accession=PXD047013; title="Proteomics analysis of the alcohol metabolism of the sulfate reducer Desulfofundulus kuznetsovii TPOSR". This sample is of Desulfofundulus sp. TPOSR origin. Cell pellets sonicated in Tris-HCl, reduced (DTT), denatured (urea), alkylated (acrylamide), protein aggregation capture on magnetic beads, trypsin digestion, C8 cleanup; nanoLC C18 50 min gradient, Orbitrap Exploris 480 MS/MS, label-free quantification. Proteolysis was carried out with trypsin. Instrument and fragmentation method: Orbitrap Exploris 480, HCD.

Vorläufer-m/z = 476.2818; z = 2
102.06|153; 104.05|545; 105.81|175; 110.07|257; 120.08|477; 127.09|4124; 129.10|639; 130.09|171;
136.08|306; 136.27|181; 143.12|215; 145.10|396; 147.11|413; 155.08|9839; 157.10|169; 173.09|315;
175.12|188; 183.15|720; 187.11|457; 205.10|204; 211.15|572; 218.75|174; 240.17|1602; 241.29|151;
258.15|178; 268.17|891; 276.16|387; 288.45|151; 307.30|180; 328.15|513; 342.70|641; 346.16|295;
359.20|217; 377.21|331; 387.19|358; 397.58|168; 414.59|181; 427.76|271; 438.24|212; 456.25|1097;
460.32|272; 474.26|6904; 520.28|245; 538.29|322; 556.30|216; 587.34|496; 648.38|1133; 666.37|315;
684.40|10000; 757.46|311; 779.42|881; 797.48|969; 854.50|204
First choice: GPIPLPTEK (99%)
PTMs: none
Chemical formula: C44H74N10O13
Calculated mass: 950.5437 Da
Precursor error: +5.6 ppm
Share of listed intensity explained: 81%
Bond coverage: 7 of 8
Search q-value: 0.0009
Peak labels:
ion	m/z
y(6)	684.40
b(2)	155.08
y(4)	474.26
a(2)	127.09
a(3)	240.17
y(4)-H2O	456.25
y(7)	797.48
b(3)	268.17
int. PI-CO	183.15
y(6) 2+	342.70
y(1)-H2O	129.10
int. PI	211.15
int. PTE	328.15
y(5)	587.34
y(1)	147.11
y(2)	276.16
y(3)	377.21
int. PLPTE	538.29
y(3)-H2O	359.20
y(2)-H2O	258.15
y(1)-NH3	130.09
immonium E	102.06